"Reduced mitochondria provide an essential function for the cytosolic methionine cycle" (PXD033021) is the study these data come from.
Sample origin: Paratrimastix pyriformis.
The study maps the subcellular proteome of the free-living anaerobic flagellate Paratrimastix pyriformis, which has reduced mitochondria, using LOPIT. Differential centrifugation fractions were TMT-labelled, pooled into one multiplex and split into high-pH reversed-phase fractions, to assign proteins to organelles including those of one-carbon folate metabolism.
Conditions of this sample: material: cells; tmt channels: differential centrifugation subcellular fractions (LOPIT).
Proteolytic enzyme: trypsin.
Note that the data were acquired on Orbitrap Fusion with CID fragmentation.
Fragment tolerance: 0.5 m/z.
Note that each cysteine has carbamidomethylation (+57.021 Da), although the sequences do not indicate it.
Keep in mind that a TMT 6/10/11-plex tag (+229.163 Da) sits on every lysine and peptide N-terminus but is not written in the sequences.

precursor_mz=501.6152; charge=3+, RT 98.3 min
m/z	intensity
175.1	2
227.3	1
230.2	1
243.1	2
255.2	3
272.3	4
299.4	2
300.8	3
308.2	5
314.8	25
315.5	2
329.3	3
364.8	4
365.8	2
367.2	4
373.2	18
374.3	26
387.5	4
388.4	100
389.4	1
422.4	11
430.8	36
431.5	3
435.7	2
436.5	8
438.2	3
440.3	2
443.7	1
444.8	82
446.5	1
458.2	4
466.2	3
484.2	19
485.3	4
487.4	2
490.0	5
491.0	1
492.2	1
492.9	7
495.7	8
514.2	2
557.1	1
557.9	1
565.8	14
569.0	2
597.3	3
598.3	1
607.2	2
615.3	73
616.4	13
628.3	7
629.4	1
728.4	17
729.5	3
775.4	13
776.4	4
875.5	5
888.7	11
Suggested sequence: HFNFLLETPR
Reliability: confident, 99%
Modified residues: only the fixed ones; Molecular formula: C68[13C]4H108N17[15N]O17; Error: -0.4 ppm; Source protein: Aminoacyl-histidine dipeptidase (PAPYR_5756, A0ABQ8UM35); Order taken from the database: L6-E7, P9-R10
Peak assignments: 255.2 is y2-NH3 | 272.3 is y2 | 308.2 is y5(2+) | 314.8 is b3(2+) | 364.8 is y6(2+) | 367.2 is b1 | 373.2 is y3 | 388.4 is b4(2+) | 438.2 is y7(2+) | 444.8 is b5(2+) | 484.2 is y4-H2O | 514.2 is b2 | 565.8 is b7(2+) | 615.3 is y5 | 628.3 is b3 | 629.4 is b3 M+1 | 728.4 is y6 | 729.5 is y6 M+1 | 775.4 is b4 | 776.4 is b4 M+1 | 875.5 is y7